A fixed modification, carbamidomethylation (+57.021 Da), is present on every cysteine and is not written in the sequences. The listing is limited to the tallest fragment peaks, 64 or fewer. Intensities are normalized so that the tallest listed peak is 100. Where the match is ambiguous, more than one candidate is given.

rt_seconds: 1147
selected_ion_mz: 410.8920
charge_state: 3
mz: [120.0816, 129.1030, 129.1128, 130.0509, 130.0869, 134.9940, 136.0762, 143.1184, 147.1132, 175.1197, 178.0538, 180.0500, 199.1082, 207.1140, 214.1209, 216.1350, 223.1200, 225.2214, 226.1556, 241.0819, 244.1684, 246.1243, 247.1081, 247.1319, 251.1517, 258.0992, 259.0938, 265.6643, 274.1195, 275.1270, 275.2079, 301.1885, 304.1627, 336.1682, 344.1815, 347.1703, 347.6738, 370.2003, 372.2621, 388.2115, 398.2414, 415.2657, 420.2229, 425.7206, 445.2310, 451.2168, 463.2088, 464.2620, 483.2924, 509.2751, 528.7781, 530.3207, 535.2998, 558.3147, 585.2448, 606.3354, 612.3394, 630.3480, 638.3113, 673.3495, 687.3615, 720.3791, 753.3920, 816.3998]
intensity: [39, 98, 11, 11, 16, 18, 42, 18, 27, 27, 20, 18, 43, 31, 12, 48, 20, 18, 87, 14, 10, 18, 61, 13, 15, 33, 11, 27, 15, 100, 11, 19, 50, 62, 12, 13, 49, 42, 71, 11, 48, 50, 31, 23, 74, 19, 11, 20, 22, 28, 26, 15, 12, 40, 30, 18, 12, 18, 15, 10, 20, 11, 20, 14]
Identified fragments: y1 147.1132; y3 415.2657; y5 673.3495; b2 275.1270; b3 388.2115; b4 445.2310; b4^2 223.1200; b5 558.3147; b6 687.3615; b6^2 344.1815; b7 816.3998; y1-18 129.1030; y1-17 130.0869; y2-17 301.1885; y3-17 398.2414; b3-18 370.2003; a2 247.1319; a5 530.3207
Top candidate: HHLGLEEPK(+43.01)K (85%)
Theoretical neutral mass: 1229.6517 Da
Error: +2.0 ppm
Intensity explained: 34%
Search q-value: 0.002
From protein: Insulin-like growth factor-binding protein 2 (IGFBP2, P18065)
Residues: 208-217
Taxon: Homo sapiens
Precursor neutral mass: 1229.654 Da
Order not fixed by the main ion series: P8-K9

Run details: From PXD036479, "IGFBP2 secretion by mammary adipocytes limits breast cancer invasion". Source species: Homo sapiens. Recorded for this sample: material: conditioned medium; extract: GFP-trap immunoprecipitation after DTBP cross-linking. The digest was prepared with trypsin. Peptides were fragmented with HCD and the spectra were recorded on Q Exactive HF.